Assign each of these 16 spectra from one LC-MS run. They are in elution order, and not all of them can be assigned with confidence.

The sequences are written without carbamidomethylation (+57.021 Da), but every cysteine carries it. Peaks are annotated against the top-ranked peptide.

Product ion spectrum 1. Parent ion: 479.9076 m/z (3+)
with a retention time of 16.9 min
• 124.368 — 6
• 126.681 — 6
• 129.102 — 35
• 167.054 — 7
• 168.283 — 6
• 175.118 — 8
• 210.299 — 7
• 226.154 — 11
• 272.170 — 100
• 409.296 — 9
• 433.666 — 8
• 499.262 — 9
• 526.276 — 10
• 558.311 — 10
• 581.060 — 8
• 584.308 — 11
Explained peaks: y1 +R (175.118); y2 +P (272.170); b2 +KP (226.154)
Ranking:
  KPTSAKPSSTT(ph)PR: 50%
  KPTSAKPS(ph)STTPR: 15%
  KPTSAKPSS(ph)TTPR: 10%
  KPTSAKPSST(ph)TPR: 5%

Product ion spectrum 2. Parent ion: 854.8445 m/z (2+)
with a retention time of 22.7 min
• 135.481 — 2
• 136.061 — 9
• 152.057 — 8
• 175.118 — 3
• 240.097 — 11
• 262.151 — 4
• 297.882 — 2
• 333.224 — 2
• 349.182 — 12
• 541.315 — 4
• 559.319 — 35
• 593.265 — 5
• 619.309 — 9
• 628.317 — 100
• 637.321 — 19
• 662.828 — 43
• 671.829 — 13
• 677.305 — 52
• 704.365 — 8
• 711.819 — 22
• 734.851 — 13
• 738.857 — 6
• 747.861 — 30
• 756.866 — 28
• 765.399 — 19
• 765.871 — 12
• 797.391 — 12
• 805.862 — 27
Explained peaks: y1 +R (175.118); y2 +S (262.151); y3 +S (349.182); y5 +PI (559.319); y10++ (593.265); y12++ +PA (677.305); y7-H3PO4 (765.399); y12-H3PO4++ (628.317); y13-H3PO4++ (711.819); parent-H3PO4++ (805.862)
Ranking:
  STS(ph)PAGQHHS(ph)PISSR: 85%
  S(ph)TSPAGQHHS(ph)PISSR: 10%
Cleavages seen: 6 of 14 | Order not fixed by the main ion series: S1-S3, P4-A5, G6-S10, P11-I12

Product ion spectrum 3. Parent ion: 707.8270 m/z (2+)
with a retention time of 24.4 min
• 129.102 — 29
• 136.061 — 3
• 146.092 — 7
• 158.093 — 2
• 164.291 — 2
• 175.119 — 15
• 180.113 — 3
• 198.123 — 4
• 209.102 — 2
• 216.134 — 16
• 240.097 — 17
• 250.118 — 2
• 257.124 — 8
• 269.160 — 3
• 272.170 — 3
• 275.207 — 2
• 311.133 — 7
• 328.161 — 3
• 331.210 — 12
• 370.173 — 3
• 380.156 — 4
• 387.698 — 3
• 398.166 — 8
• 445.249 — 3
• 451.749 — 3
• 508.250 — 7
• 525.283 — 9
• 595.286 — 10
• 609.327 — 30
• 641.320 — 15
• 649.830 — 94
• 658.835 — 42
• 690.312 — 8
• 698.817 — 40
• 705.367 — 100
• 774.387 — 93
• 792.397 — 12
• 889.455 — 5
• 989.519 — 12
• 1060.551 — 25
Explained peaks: y1 +R (175.119); y3 +GV (331.210); y4 +N (445.249); y6 +PY (705.367); b2 +QQ (257.124); b3 +A (328.161); y1-NH3 (158.093); y7-H3PO4 (774.387); y7-H3PO4++ (387.698); y8-H3PO4++ (451.749); y9-H3PO4 (989.519); y10-H3PO4 (1060.551); b2-NH3 (240.097); b3-NH3 (311.133); b4-NH3 (398.166); parent-H3PO4++ (658.835); parent-H2O++ (698.817); int(SK-H2O) (198.123); int(SK) (216.134)
Ranking:
  QQASKS(ph)PYNGVR: 99%
Cleavages seen: 6 of 11 | Order not fixed by the main ion series: S4-S6, P7-Y8, G10-V11

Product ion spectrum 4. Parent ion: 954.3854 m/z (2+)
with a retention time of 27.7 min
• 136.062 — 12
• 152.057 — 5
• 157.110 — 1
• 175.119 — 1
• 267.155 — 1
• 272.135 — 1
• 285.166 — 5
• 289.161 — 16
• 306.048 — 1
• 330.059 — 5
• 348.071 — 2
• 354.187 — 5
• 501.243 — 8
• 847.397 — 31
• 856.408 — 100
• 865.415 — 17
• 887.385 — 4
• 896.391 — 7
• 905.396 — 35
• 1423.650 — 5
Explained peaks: y1 +R (175.119); y2 +N (289.161); y4 +PD (501.243); b2 +RQ (285.166); y1-H2O (157.110); y2-NH3 (272.135); b2-H2O (267.155); b3-H3PO4 (354.187); parent-H3PO4++ (905.396)
Ranking:
  RQS(ph)SGSATNVAST(ph)PDNR: 30%
  RQS(ph)S(ph)GSATNVASTPDNR: 10%
  RQS(ph)SGSATNVAS(ph)TPDNR: 10%
  RQS(ph)SGS(ph)ATNVASTPDNR: 10%

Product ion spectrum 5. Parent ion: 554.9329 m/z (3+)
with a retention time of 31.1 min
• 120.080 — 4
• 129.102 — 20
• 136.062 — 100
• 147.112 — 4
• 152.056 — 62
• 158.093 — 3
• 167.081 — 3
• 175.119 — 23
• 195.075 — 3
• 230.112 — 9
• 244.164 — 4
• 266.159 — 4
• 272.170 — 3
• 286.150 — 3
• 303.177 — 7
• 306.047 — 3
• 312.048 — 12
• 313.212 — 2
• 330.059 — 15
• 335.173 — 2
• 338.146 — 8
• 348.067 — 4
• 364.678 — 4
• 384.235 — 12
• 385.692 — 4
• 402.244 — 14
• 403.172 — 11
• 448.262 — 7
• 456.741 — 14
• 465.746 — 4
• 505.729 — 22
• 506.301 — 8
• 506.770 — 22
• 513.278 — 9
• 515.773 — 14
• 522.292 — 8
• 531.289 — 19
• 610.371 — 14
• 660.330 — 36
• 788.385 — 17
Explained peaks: y1 +R (175.119); y2 +Q (303.177); y3 +V (402.244); y4 +E (531.289); y5 +E (660.330); y6 +Q (788.385); b2 +KH (266.159); b5++ +S(ph)LE (338.146); y1-NH3 (158.093); y2-NH3 (286.150); y3-H2O (384.235); y4-H2O (513.278); y6-H2O++ (385.692); b4-H3PO4 (448.262)
Ranking:
  KHS(ph)LEVTQEEVQR: 95%
Cleavages seen: 8 of 12 | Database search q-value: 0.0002 | Order not fixed by the main ion series: K1-H2, S3-E5, V6-T7

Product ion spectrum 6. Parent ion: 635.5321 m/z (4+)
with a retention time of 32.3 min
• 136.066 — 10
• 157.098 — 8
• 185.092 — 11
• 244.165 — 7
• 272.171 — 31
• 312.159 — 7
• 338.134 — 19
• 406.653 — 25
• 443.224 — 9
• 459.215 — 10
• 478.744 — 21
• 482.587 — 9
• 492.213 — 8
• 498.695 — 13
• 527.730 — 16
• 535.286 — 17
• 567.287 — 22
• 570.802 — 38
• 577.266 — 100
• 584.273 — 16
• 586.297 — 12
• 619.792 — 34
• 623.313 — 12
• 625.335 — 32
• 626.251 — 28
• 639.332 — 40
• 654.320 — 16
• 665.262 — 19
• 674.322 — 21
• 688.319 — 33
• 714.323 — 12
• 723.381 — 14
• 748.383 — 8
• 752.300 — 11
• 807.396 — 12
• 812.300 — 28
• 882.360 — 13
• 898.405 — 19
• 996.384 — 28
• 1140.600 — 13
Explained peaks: y2 +PK (244.165); y7 (812.300); y7++ (406.653); y9 +PS (996.384); y9++ (498.695); b8++ (492.213); b9++ +A (527.730); b10++ +L (584.273); b11++ +A (619.792); b12++ +H (688.319); b12+++ (459.215); y3-H3PO4++ (157.098); y7-H3PO4 (714.323); y9-H3PO4 (898.405); b7-H3PO4 (748.383); b8-H3PO4++ (443.224); b9-H3PO4++ (478.744); b10-H3PO4++ (535.286); b11-H3PO4 (1140.600); b11-H3PO4++ (570.802); b12-H3PO4++ (639.332); b14-H3PO4++ (723.381); int(PS) (185.092)
Ranking:
  RHS(ph)ASNLHALAHPAPSPGSCS(ph)PK: 40%
  RHSAS(ph)NLHALAHPAPSPGSCS(ph)PK: 35%
  RHS(ph)ASNLHALAHPAPSPGS(ph)CSPK: 10%
  RHSAS(ph)NLHALAHPAPSPGS(ph)CSPK: 5%

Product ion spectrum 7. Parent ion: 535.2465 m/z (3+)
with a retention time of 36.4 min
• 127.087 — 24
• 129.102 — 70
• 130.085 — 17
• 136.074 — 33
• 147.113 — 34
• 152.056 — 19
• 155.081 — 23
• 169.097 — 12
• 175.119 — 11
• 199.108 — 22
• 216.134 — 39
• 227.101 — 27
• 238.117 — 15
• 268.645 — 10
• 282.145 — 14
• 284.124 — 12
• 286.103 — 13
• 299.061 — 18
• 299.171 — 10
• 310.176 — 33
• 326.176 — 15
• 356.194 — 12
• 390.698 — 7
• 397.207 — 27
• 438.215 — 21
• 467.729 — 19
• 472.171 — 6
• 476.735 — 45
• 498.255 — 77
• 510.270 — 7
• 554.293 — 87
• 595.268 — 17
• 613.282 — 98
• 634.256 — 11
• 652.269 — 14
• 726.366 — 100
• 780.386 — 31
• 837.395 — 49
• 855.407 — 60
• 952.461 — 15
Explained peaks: y1 +K (147.113); y2 +Y (310.176); y3 +S (397.207); y3++ (199.108); y4 +T (498.255); y5 +D (613.282); y6 +L (726.366); y7 +E (855.407); y8 +P (952.461); y8++ (476.735); b2 +SK (216.134); b6 (652.269); y1-H2O (129.102); y1-NH3 (130.085); y5-H2O (595.268); y7-H2O (837.395); y8-H2O++ (467.729); b3-H3PO4 (299.171); b6-H3PO4 (554.293); b6-H2O (634.256); b7-H3PO4++ (326.176); b8-H3PO4 (780.386); b8-H3PO4++ (390.698); int(GP-CO) (127.087); int(GP) (155.081); int(PE) (227.101); int(GPE) (284.124); Imm-Y (136.074)
Ranking:
  SKT(ph)PTGPELDTSYK: 90%
  S(ph)KTPTGPELDTSYK: 5%
Cleavages seen: 9 of 13 | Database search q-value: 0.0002 | Order not fixed by the main ion series: S1-K2, T3-G6

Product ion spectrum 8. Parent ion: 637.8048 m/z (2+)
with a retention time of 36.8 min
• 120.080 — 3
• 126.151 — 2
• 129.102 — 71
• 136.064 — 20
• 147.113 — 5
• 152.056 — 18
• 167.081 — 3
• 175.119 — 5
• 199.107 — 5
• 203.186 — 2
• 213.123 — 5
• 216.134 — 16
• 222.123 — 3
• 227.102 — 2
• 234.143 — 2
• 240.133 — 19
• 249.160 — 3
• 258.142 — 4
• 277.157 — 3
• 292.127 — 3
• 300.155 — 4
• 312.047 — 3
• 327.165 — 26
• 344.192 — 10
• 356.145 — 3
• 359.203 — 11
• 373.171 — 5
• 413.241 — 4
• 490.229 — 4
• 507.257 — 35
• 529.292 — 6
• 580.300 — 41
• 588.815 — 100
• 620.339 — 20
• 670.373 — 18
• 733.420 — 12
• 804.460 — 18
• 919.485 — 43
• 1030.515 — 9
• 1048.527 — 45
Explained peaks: y1 +K (147.113); b2 +KE (258.142); b3 +D (373.171); b6 +ALL (670.373); y1-H2O (129.102); y2-H3PO4 (216.134); y3-H3PO4 (344.192); y4-H3PO4 (507.257); y5-H3PO4 (620.339); y6-H3PO4 (733.420); y7-H3PO4 (804.460); y8-H3PO4 (919.485); y9-H3PO4 (1048.527); b2-H2O (240.133); b3-NH3 (356.145); b9-H3PO4 (1030.515); parent-H3PO4++ (588.815); int(LY-CO) (249.160); int(LY) (277.157); int(YQ) (292.127); int(DAL) (300.155); int(DALL) (413.241)
Ranking:
  KEDALLYQS(ph)K: 99%
Cleavages seen: 4 of 9 | Order not fixed by the main ion series: K1-E2, A4-L6, Y7-S9

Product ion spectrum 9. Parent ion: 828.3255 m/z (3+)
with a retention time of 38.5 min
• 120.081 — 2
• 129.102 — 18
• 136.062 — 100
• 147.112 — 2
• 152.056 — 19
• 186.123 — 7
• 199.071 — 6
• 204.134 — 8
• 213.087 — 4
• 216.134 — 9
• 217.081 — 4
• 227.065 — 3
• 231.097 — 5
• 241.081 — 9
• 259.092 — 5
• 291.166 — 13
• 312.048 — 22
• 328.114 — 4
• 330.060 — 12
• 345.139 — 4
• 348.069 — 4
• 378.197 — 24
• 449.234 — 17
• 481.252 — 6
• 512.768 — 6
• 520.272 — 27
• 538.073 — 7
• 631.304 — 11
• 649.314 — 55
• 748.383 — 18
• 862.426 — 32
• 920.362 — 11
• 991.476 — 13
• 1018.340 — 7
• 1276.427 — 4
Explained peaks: y1 +K (147.112); y2 +G (204.134); y3 +S (291.166); y4 +S (378.197); y5 +A (449.234); y6 +A (520.272); y7 +E (649.314); y8 +V (748.383); y9 +N (862.426); y10 +E (991.476); b2 +SK (216.134); b8 (1018.340); b10 +EE (1276.427); y1-H2O (129.102); y2-H2O (186.123); y7-H2O (631.304); b8-H3PO4 (920.362); int(DT-H2O) (199.071); int(TE-H2O) (213.087); int(DT) (217.081); int(TE) (231.097); int(EE-H2O) (241.081); int(EE) (259.092); int(TEN) (345.139); Imm-F (120.081)
Ranking:
  SKFDS(ph)DEEEEDTENVEAASSGK: 95%
Cleavages seen: 13 of 21 | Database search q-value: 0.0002 | Order not fixed by the main ion series: S1-K2, F3-E8, D11-T12

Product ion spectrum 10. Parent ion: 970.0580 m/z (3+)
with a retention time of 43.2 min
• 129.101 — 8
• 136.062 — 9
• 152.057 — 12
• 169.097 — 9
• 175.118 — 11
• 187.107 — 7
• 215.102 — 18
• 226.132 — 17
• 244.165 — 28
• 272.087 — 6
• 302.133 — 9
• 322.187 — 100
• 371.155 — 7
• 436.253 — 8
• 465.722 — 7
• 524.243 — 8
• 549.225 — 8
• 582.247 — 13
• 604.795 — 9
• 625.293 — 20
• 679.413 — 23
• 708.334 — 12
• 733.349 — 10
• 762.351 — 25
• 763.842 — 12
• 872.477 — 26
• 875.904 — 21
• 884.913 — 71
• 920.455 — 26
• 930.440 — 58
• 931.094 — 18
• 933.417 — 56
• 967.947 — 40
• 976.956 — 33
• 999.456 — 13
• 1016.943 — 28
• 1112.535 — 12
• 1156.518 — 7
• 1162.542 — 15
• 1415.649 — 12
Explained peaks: y1 +R (175.118); y2 +F (322.187); y4 +SD (524.243); y5 +T (625.293); y6 +H (762.351); y8 +PA (930.440); y8++ (465.722); y9++ +S(ph) (549.225); b2 +VD (215.102); b3 +S (302.133); y9-H3PO4 (999.456); y10-H3PO4 (1112.535); y13-H3PO4 (1415.649); y13-H3PO4++ (708.334); y16-H3PO4++ (884.913); y18-H3PO4++ (976.956); y18-H2O++ (1016.943); b4-H2O (371.155); a2 (187.107); int(PA) (169.097)
Ranking:
  VDSSTNSS(ph)PSPQQSESLS(ph)PAHTSDFR: 45%
  VDSSTNSSPS(ph)PQQSESLS(ph)PAHTSDFR: 25%
  VDSSTNS(ph)SPSPQQSESLS(ph)PAHTSDFR: 15%
  VDSS(ph)TNSSPSPQQSESLS(ph)PAHTSDFR: 5%

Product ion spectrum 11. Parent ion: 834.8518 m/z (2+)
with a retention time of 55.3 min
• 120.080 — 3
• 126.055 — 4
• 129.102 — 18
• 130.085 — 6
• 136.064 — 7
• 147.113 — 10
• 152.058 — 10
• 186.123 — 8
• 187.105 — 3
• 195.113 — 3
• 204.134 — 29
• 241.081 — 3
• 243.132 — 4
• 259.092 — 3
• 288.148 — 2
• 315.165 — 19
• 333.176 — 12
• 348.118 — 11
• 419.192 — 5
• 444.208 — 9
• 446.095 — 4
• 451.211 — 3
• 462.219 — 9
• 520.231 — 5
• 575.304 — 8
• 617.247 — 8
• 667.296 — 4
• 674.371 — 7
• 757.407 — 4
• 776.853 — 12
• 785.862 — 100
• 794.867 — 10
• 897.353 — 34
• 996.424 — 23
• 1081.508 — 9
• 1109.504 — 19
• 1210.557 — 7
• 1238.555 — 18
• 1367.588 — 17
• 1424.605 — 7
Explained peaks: y1 +K (147.113); y2 +G (204.134); y3 +E (333.176); y4 +E (462.219); y5 +L (575.304); y6 +V (674.371); b2 +RM (288.148); b3 +Y (451.211); y1-H2O (129.102); y1-NH3 (130.085); y2-H2O (186.123); y2-NH3 (187.105); y3-H2O (315.165); y4-H2O (444.208); b4-H3PO4 (520.231); b5-H3PO4 (667.296); b7-H3PO4 (897.353); b8-H3PO4 (996.424); b9-H3PO4 (1109.504); b10-H3PO4 (1238.555); b11-H3PO4 (1367.588); b12-H3PO4 (1424.605); parent-H3PO4++ (785.862); int(EE-H2O) (241.081); int(LE) (243.132); int(EE) (259.092); Imm-F (120.080)
Ranking:
  RMYS(ph)FDDVLEEGK: 99%
Cleavages seen: 8 of 12 | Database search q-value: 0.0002 | Order not fixed by the main ion series: R1-M2, S4-D7

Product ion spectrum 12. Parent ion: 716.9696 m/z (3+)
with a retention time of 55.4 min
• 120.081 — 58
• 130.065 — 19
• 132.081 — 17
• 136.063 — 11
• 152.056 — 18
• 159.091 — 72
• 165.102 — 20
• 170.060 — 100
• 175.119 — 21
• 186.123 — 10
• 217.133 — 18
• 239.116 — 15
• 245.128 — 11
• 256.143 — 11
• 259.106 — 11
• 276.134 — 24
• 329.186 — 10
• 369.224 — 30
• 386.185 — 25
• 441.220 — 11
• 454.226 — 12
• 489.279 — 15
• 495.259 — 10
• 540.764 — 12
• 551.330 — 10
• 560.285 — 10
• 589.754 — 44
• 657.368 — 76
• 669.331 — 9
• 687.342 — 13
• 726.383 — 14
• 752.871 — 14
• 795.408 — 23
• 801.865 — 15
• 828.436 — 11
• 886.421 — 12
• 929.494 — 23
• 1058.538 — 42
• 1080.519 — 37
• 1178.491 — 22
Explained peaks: y1 +R (175.119); y4 +NLS (489.279); y6 +PA (657.368); y6++ (329.186); y10 (1178.491); y10++ (589.754); y7-H3PO4 (726.383); y8-H3PO4 (886.421); y10-H3PO4 (1080.519); y10-H3PO4++ (540.764); a2 (256.143); int(GK) (186.123); int(PF-CO) (217.133); int(PF) (245.128); Imm-F (120.081); Imm-W (159.091)
Ranking:
  WPFSGKTS(ph)PPCS(ph)PANLSR: 45%
  WPFS(ph)GKTSPPCS(ph)PANLSR: 40%

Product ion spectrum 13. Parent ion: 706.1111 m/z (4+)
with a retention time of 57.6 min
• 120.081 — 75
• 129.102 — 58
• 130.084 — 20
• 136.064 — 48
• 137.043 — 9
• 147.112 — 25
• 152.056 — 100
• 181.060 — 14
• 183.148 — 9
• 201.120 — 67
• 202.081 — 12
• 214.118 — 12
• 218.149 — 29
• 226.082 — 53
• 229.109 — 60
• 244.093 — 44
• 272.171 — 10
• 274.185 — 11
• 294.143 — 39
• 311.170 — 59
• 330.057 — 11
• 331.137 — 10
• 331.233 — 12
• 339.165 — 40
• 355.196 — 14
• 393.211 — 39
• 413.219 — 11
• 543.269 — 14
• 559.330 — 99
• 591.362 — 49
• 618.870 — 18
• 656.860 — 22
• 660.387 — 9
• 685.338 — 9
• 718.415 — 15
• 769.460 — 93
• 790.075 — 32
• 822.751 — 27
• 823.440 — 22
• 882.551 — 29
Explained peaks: y1 +K (147.112); y2 +A (218.149); y3 +I (331.233); y5 +PM (559.330); y7 +PI (769.460); y8 +L (882.551); y11++ +PEK (618.870); b2 +EN (244.093); y1-H2O (129.102); y1-NH3 (130.084); y2-NH3 (201.120); y12-H3PO4++ (660.387); b2-H2O (226.082); b3-H2O (339.165); int(NS) (202.081); int(VN) (214.118); int(PEK) (355.196); int(PMIA) (413.219); Imm-F (120.081)
Ranking:
  ENIVNSFTDKQQT(ph)PEKLPIPMIAK: 70%
  ENIVNS(ph)FTDKQQTPEKLPIPMIAK: 15%
  ENIVNSFT(ph)DKQQTPEKLPIPMIAK: 5%

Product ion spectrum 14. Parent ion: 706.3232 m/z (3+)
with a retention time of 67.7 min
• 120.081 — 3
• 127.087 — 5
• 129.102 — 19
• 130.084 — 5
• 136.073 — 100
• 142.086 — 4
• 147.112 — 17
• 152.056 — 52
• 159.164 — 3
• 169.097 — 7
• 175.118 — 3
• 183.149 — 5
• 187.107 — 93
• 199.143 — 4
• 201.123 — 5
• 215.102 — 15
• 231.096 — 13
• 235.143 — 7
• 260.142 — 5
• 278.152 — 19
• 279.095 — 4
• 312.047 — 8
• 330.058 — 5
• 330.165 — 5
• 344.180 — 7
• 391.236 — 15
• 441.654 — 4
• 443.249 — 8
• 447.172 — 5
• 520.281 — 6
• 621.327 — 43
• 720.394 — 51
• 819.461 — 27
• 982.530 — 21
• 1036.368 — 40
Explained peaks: y1 +K (147.112); y2 +M (278.152); y3 +L (391.236); y4 +E (520.281); y5 +T (621.327); y6 +V (720.394); y7 +V (819.461); y8 +Y (982.530); b2 +DV (215.102); b8 (1036.368); y1-H2O (129.102); y1-NH3 (130.084); y2-H2O (260.142); a2 (187.107); int(VV) (199.143); int(VT) (201.123); int(TE) (231.096); int(VTE) (330.165); int(TEL) (344.180); int(VTEL) (443.249); Imm-Y (136.073)
Ranking:
  DVY(ph)DDGKYVYVVTELMK: 55%
  DVYDDGKY(ph)VYVVTELMK: 40%

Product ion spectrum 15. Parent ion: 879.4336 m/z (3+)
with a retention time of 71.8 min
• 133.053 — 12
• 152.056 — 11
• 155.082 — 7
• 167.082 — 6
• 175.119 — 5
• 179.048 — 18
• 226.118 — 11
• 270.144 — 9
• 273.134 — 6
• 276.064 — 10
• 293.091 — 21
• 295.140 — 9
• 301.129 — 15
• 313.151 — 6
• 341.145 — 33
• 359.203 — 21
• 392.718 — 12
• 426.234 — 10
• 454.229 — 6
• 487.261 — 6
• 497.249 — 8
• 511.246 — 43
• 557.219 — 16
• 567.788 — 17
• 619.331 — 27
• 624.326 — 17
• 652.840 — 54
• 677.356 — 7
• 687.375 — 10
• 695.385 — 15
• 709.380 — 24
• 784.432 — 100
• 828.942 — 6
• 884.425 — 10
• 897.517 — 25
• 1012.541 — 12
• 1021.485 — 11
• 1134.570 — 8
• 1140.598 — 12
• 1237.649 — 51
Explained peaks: y1 +R (175.119); y3 +PS (359.203); y4 +Q (487.261); y6 +SL (687.375); y7 +P (784.432); y7++ (392.718); y8 +L (897.517); y9 +D (1012.541); y11 +GA (1140.598); y12 +P (1237.649); y12++ (619.331); b3-H3PO4 (270.144); int(PG) (155.082); int(QP) (226.118); int(QPS-H2O) (295.140); int(QPS) (313.151); int(PGAD) (341.145); int(PSLQ) (426.234); int(PGADL) (454.229)
Ranking:
  S(ph)TVFLSVGAIEGSAPGADLPSLQPSR: 45%
  STVFLS(ph)VGAIEGSAPGADLPSLQPSR: 25%
  ST(ph)VFLSVGAIEGSAPGADLPSLQPSR: 15%
  STVFLSVGAIEGS(ph)APGADLPSLQPSR: 5%

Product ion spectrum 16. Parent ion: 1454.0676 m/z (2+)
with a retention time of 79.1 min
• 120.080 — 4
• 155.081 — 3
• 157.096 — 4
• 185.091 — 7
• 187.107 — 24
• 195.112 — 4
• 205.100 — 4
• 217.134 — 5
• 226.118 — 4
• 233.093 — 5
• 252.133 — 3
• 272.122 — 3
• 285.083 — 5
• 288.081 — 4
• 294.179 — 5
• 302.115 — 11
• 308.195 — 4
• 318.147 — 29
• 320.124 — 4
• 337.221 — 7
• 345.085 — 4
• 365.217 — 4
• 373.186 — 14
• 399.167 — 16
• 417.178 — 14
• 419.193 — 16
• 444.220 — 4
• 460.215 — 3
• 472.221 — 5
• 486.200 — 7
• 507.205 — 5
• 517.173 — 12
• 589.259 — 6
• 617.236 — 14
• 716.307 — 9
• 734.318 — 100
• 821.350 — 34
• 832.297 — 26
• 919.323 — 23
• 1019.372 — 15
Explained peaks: y2 +S(ph)V (285.083); y4 +TM (517.173); y7 +PSM (832.297); y8 +S (919.323); b3 +DDG (288.081); y2-H3PO4 (187.107); y3-H3PO4 (318.147); y4-H3PO4 (419.193); y7-H3PO4 (734.318); y8-H3PO4 (821.350); b10-NH3 (1019.372); int(SP-CO) (157.096); int(SP) (185.091); int(MT-CO) (205.100); int(MT) (233.093); int(SPS) (272.122); int(SMT-H2O) (302.115); int(SMT) (320.124); int(PFQ) (373.186); int(PSMT) (417.178); int(PFQS) (460.215); int(PFQSE) (589.259); Imm-F (120.080)
Ranking:
  DDGEMGGNFLNPFQSESYSPSMTMS(ph)V: 60%

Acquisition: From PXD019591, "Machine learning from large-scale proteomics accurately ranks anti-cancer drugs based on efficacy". This one is from Homo sapiens. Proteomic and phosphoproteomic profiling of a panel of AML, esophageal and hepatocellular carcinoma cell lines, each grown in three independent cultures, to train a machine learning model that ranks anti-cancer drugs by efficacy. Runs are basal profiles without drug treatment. Conditions of this sample: material: cancer cell line. Protease used: trypsin. MS instrument: Q Exactive Plus.